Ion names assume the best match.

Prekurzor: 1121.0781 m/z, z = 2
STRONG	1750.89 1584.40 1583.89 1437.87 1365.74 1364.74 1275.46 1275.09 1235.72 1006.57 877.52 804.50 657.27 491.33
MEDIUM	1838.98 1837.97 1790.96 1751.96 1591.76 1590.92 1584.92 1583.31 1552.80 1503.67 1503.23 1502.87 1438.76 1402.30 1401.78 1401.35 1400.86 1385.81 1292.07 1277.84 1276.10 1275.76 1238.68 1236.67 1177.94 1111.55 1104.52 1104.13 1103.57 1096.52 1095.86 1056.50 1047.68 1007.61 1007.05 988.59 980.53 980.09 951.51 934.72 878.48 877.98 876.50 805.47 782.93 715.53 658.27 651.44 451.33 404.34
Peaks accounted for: y1 451.33 | y3 651.44 | y5 877.52 | y6 1006.57 | y9 1277.84 | y10 1437.87 | y11 1552.80 | y13 1750.89 | y14 1837.97 | b1 404.34 | b2 491.33 | b5 804.50 | b9 1235.72 | b10 1364.74 | b12 1590.92 | b14 1790.96 | y6-H2O 988.59 | b8-H2O 1104.52 | b5 isotope 805.47 | b9 isotope 1236.67 | b10 isotope 1365.74 | y10 isotope 1438.76 | b12 isotope 1591.76 | y13 isotope 1751.96 | y14 isotope 1838.98
Best match: (tmtpro)-VSPTDC(cam)SAIEPEAEK(tmtpro)
How sure: secure
Modified residues: a TMTpro tag on the N-terminus, carbamidomethylation on C6 and a TMTpro tag on K15 | Precursor error: -3.4 ppm | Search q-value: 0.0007 | Cleavage: one end was not made by the enzyme | Residues whose order the peaks leave open: P3-T4, S7-I9, P11-E12, A13-E14

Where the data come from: This one is from Macaca mulatta. Sample conditions: run type: fraction series; material: seminal fluid; mixed conditions: pre-THC, moderate THC, heavy THC and post-discontinuation samples plus pooled reference. Proteins were subjected to digestion with trypsin. What were the spectra measured on? Orbitrap Fusion. MS2 resolution: low (0.5 m/z tolerance).